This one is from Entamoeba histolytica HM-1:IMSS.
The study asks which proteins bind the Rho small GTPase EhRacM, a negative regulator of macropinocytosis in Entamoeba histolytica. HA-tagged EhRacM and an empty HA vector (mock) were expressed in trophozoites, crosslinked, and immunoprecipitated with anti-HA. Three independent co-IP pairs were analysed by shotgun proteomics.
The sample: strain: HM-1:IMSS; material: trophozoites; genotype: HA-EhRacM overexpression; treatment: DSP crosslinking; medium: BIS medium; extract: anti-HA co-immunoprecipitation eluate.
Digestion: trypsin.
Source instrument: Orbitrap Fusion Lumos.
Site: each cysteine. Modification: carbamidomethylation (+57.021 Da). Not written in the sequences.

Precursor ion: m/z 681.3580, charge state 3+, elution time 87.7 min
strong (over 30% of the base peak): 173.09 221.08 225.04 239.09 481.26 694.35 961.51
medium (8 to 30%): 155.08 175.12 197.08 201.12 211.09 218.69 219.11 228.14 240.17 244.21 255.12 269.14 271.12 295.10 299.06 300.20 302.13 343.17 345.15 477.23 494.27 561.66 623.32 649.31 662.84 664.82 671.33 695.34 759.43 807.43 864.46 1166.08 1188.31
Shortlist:
  TAELYALFATPGLAEATFR [secure]
Mods: none | Monoisotopic mass: 2041.0520 Da | Error: +0.1 ppm | Bonds covered: 10 of 18 | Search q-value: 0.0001 | Stretches of unproven order: T1-A2, L4-A6, L7-T10, A16-F18
Fragment annotation: 175.12: y1, 494.27: y4, 623.32: y5, 694.35: y6, 807.43: y7, 864.46: y8, 961.51: y9, 481.26: y9^2, 173.09: b2, 302.13: b3, 649.31: b6, 155.08: b2-18, 219.11: int. FA, 477.23: int. AELY